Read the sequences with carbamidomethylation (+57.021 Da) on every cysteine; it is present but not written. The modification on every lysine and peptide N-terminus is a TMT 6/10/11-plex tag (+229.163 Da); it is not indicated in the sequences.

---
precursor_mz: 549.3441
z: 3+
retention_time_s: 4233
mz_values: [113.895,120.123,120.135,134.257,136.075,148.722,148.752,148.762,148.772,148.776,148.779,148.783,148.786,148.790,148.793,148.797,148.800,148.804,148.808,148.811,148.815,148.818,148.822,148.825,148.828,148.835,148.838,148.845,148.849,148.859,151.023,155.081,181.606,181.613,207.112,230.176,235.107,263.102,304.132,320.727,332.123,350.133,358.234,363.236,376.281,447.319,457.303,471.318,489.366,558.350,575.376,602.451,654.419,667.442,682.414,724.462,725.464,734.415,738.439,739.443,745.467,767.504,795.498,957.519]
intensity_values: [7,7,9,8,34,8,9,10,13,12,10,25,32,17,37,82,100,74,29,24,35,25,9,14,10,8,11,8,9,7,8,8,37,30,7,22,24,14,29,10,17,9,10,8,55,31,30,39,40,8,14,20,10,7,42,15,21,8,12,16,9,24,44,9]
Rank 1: GLGPIGAIYQAK 99%
Mass error: +8.3 ppm
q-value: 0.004
Peaks accounted for: 136.075 [Imm-Y] | 376.281 [y1] | 447.319 [y2] | 457.303 [b3] | 558.350 [y3-NH3] | 575.376 [y3] | 667.442 [b5] | 724.462 [b6] | 738.439 [y4] | 767.504 [a7] | 795.498 [b7]

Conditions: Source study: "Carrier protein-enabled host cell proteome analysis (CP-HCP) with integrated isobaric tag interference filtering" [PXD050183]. Sample species: Escherichia coli. The sample: strain: DH5-alpha; material: cell lysate digest; medium: LB broth. The digestion used trypsin. MS2 spectra: HCD, acquired on Orbitrap Fusion.